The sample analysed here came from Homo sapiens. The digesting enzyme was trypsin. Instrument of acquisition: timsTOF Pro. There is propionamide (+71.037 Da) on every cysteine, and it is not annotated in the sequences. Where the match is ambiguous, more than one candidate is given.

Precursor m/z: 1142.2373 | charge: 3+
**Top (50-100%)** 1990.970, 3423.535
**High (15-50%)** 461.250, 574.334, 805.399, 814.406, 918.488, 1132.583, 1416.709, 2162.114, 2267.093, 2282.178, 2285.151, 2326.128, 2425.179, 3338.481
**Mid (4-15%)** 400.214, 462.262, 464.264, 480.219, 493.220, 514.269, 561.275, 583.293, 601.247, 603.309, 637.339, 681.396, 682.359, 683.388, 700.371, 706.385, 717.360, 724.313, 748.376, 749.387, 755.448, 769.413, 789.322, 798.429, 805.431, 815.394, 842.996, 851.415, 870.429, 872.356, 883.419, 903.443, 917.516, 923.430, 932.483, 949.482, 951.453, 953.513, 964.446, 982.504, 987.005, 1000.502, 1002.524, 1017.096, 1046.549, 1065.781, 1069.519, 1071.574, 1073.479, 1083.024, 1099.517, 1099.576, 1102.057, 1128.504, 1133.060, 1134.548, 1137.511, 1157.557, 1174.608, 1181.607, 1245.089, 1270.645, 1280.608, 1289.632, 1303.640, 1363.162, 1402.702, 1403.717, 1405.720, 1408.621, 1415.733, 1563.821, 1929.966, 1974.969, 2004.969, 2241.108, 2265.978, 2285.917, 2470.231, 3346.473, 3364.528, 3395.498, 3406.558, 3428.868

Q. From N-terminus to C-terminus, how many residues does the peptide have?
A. 30 residues.

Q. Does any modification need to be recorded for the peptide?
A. Yes (oxidation on M15).

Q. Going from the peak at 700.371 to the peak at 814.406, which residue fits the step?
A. For a gap of 114.035, the match is asparagine (N), with residue mass 114.043.

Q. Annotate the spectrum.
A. 461.250 is y3 +WQK | 574.334 is y4 +L | 748.376 is y5 +C | 805.399 is y6 +G | 918.488 is y7 +L | 1046.549 is y8 +Q | 1174.608 is y9 +Q | 1289.632 is y10 +D | 1402.702 is y11 +L | 1990.970 is y17 | 1069.519 is y18^2+ +F | 2326.128 is y20 +ST | 2425.179 is y21 +V | 1363.162 is y24^2+ +NSV | 514.269 is b4 | 700.371 is b6 +SV | 814.406 is b7 +N | 1000.502 is b9 +SV | 1099.576 is b10 +V | 1157.557 is y9-17 | 1403.717 is y25-18^2+ | 583.293 is b5-18 | 682.359 is b6-18 | 883.419 is b8-18 | 982.504 is b9-18 | 1270.645 is b12-17 | 1416.709 is b13-18 | 2004.969 is b19-18 | 1071.574 is a10

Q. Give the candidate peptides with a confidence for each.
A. IWDVSVNSVVSTFPM[+15.9949]GSTVLDQQLGCLWQK [99%]